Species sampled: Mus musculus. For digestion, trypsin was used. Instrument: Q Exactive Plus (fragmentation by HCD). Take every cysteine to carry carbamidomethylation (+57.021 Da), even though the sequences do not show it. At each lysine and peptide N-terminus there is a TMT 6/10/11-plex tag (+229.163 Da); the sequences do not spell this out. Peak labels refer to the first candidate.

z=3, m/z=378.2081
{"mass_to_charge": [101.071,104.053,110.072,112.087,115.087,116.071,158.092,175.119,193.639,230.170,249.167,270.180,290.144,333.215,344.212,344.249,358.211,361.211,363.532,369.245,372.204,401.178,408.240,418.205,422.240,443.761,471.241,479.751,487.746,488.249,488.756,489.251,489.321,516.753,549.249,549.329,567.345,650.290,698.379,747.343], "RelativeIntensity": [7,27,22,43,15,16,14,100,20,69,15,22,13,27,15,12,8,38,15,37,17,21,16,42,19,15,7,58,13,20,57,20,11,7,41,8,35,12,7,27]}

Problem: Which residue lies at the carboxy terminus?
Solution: Residue: arginine (R).

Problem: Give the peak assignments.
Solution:
- y1+, 175.12
- tag ion, 230.17
- b6++, 479.75
- imm. R-NH3, 112.09
- y3+, 418.21
- y4+, 549.25
- b3-NH3+, 567.35
- imm. M, 104.05
- y6+, 747.34
- y3-NH3+, 401.18
- b1++, 193.64
- b5++, 422.24
- p-H2O+++, 372.20
- y1-NH3+, 158.09
- y2+, 290.14
- y5+, 650.29
- b4++, 358.21
- b6-NH3++, 471.24
- imm. Q, 101.07
- b4-NH3+, 698.38

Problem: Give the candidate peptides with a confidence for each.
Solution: RPTMQDR
Confidence in the match: 0.99

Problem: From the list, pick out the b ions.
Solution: b1, b4, b5 and b6.